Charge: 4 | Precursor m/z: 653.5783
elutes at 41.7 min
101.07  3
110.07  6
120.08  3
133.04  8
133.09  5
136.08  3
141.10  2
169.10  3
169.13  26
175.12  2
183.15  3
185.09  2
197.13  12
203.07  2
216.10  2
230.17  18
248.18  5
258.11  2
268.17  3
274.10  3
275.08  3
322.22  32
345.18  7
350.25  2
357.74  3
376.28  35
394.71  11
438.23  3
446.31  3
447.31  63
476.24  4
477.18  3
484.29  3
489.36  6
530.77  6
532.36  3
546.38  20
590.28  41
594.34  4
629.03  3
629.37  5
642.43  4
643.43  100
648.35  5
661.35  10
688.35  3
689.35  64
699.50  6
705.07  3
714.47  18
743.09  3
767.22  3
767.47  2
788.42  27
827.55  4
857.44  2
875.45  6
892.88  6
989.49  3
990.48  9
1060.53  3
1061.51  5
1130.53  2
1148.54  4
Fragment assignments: {"y1": 376.28, "y2": 447.31, "y3": 546.38, "y4": 643.43, "y4 2+": 322.22, "y5": 714.47, "y5 2+": 357.74, "y6": 827.55, "b2": 476.24, "b3": 590.28, "b4": 689.35, "b5": 788.42, "b6": 875.45, "b7": 990.48, "b8": 1061.51, "b9": 1148.54, "b6-H2O": 857.44, "b9-H2O": 1130.53, "a4": 661.35, "internal-AP-CO": 141.10, "internal-AP": 169.10, "internal-PV-CO": 169.13, "internal-PV": 197.13, "internal-SN[Deamidated]": 203.07, "internal-TN": 216.10, "internal-APV": 268.17, "internal-SN[Deamidated]A": 274.10, "internal-NC[Carbamidomethyl]": 275.08, "internal-C[Carbamidomethyl]TTN": 477.18, "Imm-C(cam)": 133.04, "tag ion": 230.17}
Top hit: [TMT6plex]-DMNVVSN[Deamidated]ASC[Carbamidomethyl]TTNC[Carbamidomethyl]LAPVAK[TMT6plex]
How sure: 80%
Competing matches: [TMT6plex]-DMNVVSNASC[Carbamidomethyl]TTN[Deamidated]C[Carbamidomethyl]LAPVAK[TMT6plex] - 10%
Protein: Glyceraldehyde-3-phosphate dehydrogenase (D7RF64)
Protein positions: 140-159
Precursor neutral mass: 2610.284 Da

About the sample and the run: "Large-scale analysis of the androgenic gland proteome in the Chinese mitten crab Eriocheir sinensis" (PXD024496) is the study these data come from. Species sampled: Eriocheir sinensis. Androgenic glands ground in liquid nitrogen, sonicated in lysis buffer, proteins digested; peptides likely fractionated and analysed by LC-MS/MS on a Q Exactive HF. enzyme=trypsin. The instrument in this experiment was Q Exactive HF; ions were fragmented by HCD.